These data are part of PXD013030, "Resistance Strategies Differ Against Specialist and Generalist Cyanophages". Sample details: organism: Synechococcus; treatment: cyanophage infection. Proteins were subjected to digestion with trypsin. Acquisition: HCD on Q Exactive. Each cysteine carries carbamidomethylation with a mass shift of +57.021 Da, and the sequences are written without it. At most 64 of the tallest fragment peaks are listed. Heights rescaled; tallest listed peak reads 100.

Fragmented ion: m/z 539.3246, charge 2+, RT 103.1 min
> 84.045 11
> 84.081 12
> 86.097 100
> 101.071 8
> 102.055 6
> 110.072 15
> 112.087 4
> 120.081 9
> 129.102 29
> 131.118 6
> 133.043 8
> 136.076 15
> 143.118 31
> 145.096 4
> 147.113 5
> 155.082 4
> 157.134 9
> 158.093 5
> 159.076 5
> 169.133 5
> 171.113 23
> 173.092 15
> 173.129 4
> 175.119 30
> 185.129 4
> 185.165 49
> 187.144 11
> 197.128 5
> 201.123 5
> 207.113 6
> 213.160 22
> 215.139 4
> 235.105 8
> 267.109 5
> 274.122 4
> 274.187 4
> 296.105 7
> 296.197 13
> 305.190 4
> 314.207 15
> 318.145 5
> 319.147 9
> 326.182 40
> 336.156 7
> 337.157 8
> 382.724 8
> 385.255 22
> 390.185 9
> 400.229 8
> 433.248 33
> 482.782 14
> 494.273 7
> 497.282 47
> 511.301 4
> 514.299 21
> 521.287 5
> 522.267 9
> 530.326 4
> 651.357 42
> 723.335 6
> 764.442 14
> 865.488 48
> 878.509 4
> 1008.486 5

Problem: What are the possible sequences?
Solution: LVTLHEPIR (almost certain)

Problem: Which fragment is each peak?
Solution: 84.045 [immonium E-H2O]; 86.097 [immonium L/I]; 102.055 [immonium E]; 110.072 [immonium H]; 112.087 [immonium R-NH3]; 158.093 [y1-NH3]; 173.129 [internal VT-CO]; 175.119 [y1]; 185.165 [a2]; 187.144 [internal TL-CO]; 197.128 [internal TL-H2O]; 201.123 [internal VT]; 213.160 [b2]; 215.139 [internal TL]; 267.109 [internal HE]; 296.197 [b3-H2O]; 314.207 [b3]; 326.182 [y5++]; 382.724 [y6++]; 385.255 [y3]; 433.248 [y7++]; 482.782 [y8++]; 514.299 [y4]; 651.357 [y5]; 764.442 [y6]; 865.488 [y7]

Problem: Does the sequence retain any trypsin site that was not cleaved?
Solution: None.

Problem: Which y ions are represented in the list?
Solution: y1, y3, y4, y5, y6, y7 and y8.

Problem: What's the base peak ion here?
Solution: The ion at m/z 86.097 is immonium L/I, corresponding to the immonium ion of leucine or isoleucine.